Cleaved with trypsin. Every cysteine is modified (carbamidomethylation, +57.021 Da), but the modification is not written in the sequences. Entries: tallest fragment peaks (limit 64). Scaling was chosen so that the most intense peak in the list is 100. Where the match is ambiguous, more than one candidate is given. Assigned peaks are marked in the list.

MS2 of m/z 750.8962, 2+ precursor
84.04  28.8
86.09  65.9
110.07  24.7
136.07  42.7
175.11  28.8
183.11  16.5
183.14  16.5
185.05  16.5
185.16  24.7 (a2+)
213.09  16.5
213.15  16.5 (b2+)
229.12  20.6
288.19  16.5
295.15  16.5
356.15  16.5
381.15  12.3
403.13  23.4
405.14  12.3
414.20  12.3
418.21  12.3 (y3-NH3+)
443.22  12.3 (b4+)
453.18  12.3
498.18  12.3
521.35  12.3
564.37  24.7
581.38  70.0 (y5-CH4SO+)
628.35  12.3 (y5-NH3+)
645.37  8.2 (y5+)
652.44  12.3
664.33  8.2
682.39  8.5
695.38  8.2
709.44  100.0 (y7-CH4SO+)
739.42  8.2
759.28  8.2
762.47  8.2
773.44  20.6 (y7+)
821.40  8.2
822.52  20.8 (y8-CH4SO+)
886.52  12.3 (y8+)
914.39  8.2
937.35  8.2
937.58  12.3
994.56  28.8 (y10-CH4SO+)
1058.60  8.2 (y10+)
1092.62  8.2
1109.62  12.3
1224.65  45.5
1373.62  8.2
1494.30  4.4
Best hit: VIDDGDIGAPLM[+15.9949]LR
Certainty: high, 90%
Formula: C64H109N17O22S
Theoretical neutral mass: 1499.7654 Da
Bond coverage: 5 of 13
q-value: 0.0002
Precursor neutral mass: 1499.778 Da